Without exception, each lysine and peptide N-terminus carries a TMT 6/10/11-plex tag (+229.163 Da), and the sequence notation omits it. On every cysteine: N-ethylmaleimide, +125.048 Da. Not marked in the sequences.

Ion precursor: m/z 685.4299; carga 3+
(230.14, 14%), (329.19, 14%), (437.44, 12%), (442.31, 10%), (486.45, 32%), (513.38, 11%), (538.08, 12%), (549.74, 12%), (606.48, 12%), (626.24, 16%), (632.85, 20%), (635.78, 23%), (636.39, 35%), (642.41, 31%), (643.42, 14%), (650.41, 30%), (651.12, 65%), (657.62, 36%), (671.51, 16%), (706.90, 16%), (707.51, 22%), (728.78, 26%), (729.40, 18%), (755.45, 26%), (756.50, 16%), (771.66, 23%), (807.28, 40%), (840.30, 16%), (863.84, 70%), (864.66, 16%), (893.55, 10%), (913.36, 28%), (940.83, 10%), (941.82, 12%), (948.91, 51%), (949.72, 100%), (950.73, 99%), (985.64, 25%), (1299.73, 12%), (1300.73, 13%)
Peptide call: VLAELPQCLKK
Estimated confidence: very strong, 99%
Next best: n/a
PTMs: only the fixed ones; Formula: C86[13C]12H167N18[15N]3O23S; Theoretical neutral mass: 2053.2578 Da; Residues the ladder does not order: P6-Q7, C8-K10
Peak assignments: y10^2 at 863.84; y9^2 at 807.28; b4 at 642.41; y6^2 at 650.41; b5 at 755.45; y8^2 at 771.66; b10^2 at 840.30; y7^2 at 706.90; b5+i at 756.50; b1 at 329.19; b4+i at 643.42; y4^2 at 538.08; y6 at 1299.73; b3 at 513.38; b2 at 442.31

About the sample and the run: The sample material stems from Mus musculus. The proteins were cleaved with trypsin. Setup: LTQ Orbitrap Velos, CID. The fragment scans are low resolution (about ±0.5 m/z).